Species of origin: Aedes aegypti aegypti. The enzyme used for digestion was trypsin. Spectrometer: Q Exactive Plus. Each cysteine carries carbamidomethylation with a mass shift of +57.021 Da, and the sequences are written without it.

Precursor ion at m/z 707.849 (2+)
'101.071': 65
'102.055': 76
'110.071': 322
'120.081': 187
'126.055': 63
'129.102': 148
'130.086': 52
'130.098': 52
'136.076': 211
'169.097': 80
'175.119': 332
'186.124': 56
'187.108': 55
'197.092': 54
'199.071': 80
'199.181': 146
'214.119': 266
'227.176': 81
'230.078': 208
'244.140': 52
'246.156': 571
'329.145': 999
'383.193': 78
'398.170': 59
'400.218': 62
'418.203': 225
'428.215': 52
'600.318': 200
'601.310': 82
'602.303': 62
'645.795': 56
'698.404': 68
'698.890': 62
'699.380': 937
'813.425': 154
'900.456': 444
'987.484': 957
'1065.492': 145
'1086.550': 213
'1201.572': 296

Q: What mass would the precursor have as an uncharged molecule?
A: The neutral mass is 1413.683 Da, from (m/z − 1.00728) × 2.

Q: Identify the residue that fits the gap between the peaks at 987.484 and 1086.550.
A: The gap comes to 99.066. The residue that fits is valine (V), residue mass 99.068.

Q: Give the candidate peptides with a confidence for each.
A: VNDVSSNPAIGDAR, 0.99

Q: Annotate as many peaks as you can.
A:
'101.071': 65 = unassigned
'102.055': 76 = unassigned
'110.071': 322 = unassigned
'120.081': 187 = unassigned
'126.055': 63 = unassigned
'129.102': 148 = unassigned
'130.086': 52 = unassigned
'130.098': 52 = unassigned
'136.076': 211 = unassigned
'169.097': 80 = internal PA
'175.119': 332 = y1
'186.124': 56 = a2
'187.108': 55 = internal VS
'197.092': 54 = b2-NH3
'199.071': 80 = unassigned
'199.181': 146 = unassigned
'214.119': 266 = b2
'227.176': 81 = unassigned
'230.078': 208 = internal ND
'244.140': 52 = unassigned
'246.156': 571 = y2
'329.145': 999 = b3
'383.193': 78 = unassigned
'398.170': 59 = unassigned
'400.218': 62 = a4
'418.203': 225 = y4
'428.215': 52 = b4
'600.318': 200 = unassigned
'601.310': 82 = unassigned
'602.303': 62 = unassigned
'645.795': 56 = unassigned
'698.404': 68 = unassigned
'698.890': 62 = unassigned
'699.380': 937 = y7
'813.425': 154 = y8
'900.456': 444 = y9
'987.484': 957 = y10
'1065.492': 145 = unassigned
'1086.550': 213 = y11
'1201.572': 296 = y12

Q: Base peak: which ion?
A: m/z 329.145 is assigned as b3, that is, the first 3 residues (VND), charge 1+.

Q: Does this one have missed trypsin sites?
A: None.

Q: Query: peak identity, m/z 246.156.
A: mz=246.156; ion=y2; description=the last 2 residues (AR), charge 1+